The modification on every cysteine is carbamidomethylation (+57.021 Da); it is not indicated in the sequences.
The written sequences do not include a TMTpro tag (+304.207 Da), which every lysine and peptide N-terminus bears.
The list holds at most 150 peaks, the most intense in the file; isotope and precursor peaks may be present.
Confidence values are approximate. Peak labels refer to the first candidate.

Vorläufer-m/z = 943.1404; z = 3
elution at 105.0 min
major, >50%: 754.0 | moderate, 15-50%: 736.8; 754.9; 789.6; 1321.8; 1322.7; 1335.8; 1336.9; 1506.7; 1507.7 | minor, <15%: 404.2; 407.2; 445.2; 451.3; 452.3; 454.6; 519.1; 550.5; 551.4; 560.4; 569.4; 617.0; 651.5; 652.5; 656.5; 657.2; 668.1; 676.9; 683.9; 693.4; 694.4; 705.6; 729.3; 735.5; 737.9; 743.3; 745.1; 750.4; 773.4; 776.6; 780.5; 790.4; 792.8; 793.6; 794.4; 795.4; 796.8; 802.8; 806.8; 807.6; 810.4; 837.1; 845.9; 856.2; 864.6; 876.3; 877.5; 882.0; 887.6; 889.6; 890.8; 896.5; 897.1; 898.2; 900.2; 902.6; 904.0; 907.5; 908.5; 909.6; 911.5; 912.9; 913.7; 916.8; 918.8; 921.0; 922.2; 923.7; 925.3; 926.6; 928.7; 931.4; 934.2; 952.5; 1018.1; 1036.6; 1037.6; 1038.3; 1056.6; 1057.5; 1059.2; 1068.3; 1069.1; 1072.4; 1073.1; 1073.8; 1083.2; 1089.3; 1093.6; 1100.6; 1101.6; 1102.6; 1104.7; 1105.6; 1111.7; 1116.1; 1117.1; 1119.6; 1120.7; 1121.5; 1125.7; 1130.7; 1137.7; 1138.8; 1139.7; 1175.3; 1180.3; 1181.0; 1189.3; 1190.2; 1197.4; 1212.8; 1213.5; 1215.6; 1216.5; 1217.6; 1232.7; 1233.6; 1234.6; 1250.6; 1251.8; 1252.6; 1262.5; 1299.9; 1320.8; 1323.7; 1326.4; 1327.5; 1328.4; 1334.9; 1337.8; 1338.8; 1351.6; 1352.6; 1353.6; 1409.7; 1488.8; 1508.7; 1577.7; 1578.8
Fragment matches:
y1 451.3
y3 651.5
y4 780.5
y6 1100.6
y7 1215.6
y9 1409.7
y10 1506.7
y10^2+ 754.0
y11 1577.7
y11^2+ 789.6
y13^2+ 896.5
y16^2+ 1068.3
b1 404.2
b4 693.4
b5 794.4
b6 907.5
b7 1036.6
b8 1137.7
b9 1250.6
b10 1321.8
b14^2+ 864.6
b19^2+ 1189.3
b3-H2O 560.4
b8-H2O 1119.6
b9-H2O 1232.7
y1 M+1 452.3
b4 M+1 694.4
b5 M+1 795.4
b6 M+1 908.5
b7 M+1 1037.6
y6 M+1 1101.6
b8-H2O M+1 1120.7
b8 M+1 1138.8
y7 M+1 1216.5
b9-H2O M+1 1233.6
b9 M+1 1251.8
b10 M+1 1322.7
y10 M+1 1507.7
y11 M+1 1578.8
Plausible peptides:
#1 VSSDTLETIAPGHDCCETVK (confident)
Theoretical neutral mass: 2826.4025 Da; Bonds covered: 14 of 19; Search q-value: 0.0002; Source protein: A-kinase anchor protein 13 (AKAP13, Q12802); Position in protein: 50-69

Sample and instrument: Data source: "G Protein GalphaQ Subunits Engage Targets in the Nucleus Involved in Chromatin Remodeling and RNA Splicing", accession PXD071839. The sample material stems from Homo sapiens. Protease used: trypsin. Instrument: Orbitrap Fusion (fragmentation by CID). Low-resolution MS/MS; allow 0.5 m/z on fragment masses.